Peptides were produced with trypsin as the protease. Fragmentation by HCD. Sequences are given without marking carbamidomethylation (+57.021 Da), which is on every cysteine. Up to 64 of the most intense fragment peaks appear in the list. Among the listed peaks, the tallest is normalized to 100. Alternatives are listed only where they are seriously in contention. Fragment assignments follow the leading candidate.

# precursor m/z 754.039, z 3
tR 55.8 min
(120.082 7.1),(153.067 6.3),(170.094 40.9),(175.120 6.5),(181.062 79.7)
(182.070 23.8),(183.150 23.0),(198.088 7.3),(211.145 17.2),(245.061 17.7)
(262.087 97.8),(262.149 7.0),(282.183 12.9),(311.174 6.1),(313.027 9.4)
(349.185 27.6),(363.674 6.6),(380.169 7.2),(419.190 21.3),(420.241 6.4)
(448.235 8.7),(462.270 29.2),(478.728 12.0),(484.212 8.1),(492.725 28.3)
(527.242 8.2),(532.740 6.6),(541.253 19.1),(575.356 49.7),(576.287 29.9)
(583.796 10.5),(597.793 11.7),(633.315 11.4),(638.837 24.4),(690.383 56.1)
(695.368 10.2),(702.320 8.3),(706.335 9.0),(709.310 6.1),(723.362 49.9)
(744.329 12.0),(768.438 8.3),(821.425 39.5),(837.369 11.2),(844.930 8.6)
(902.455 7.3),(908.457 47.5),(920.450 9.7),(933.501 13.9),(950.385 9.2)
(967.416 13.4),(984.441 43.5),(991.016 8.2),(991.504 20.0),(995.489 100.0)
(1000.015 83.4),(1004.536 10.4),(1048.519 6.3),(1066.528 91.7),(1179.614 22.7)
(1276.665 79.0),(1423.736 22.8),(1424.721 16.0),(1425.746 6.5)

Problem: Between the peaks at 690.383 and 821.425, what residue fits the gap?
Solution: The match is methionine (M): gap 131.042, residue mass 131.040.

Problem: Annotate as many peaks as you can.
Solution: 175.120 = y1, 349.185 = y3, 462.270 = y4, 575.356 = y5, 690.383 = y6, 821.425 = y7, 908.457 = y8, 995.489 = y9, 1066.528 = y10, 1179.614 = y11, 1276.665 = y12, 638.837 = y12^2+, 1423.736 = y13, 844.930 = y15^2+, 1000.015 = y18^2+, 262.087 = b2, 709.310 = b6, 837.369 = b7, 419.190 = b7^2+, 984.441 = b8, 492.725 = b8^2+, 541.253 = b9^2+, 597.793 = b10^2+, 633.315 = b11^2+, 1048.519 = y10-H2O, 991.016 = y18-H2O^2+, 991.504 = y18-NH3^2+, 198.088 = b2-CH4SO, 245.061 = b2-NH3, 967.416 = b8-NH3, 484.212 = b8-NH3^2+, 532.740 = b9-NH3^2+, 183.150 = int(PL-CO), 211.145 = int(PL), 282.183 = int(PLA), 311.174 = int(PVN), 380.169 = int(NHQ), 448.235 = int(PVNH), 527.242 = int(NHQF), 723.362 = int(PVNHQF), 120.082 = immonium F

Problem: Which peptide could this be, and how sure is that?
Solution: {"NM(+15.99)PVNHQFPLASSMDLLSSR": 0.99}

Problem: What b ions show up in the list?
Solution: b2, b6, b7, b8, b9, b10 and b11.

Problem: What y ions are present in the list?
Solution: y1, y3, y4, y5, y6, y7, y8, y9, y10, y11, y12, y13, y15 and y18.